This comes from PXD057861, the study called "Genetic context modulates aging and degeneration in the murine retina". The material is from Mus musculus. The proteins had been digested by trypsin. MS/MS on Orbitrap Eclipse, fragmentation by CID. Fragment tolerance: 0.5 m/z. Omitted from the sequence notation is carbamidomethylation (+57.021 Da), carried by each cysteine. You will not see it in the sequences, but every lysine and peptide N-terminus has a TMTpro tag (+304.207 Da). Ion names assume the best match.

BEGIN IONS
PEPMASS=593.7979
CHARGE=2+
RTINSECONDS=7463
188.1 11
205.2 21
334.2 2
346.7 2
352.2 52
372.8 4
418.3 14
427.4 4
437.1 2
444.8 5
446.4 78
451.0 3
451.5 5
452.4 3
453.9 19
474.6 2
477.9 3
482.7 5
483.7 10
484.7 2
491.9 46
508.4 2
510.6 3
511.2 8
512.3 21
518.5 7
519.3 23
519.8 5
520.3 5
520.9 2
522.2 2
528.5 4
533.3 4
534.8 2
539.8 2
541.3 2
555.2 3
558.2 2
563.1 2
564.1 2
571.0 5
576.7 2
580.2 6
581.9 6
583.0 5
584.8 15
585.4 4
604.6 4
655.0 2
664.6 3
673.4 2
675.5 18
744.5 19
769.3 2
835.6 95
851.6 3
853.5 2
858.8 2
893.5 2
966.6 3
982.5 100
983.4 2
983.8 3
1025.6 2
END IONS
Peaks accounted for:
- 205.2: y1 +W
- 352.2: y2 +F
- 512.3: y3 +C
- 769.3: y6 +DAA
- 418.3: b1 +L
- 533.3: b2 +D
- 675.5: b4 +AA
- 835.6: b5 +C
- 982.5: b6 +F
- 188.1: y1-NH3
- 334.2: y2-H2O
- 584.8: parent-H2O++
- 983.4: b6 13C
Assignment: LDAACFW, probability 0.99
Modifications: only the fixed ones
Theoretical neutral mass: 1185.5813 Da
Precursor mass error: -0.1 ppm
Intensity explained: 51%
Backbone bonds with an ion: 5 of 6
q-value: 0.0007
Organism: Mus musculus
Measured neutral mass: 1185.581 Da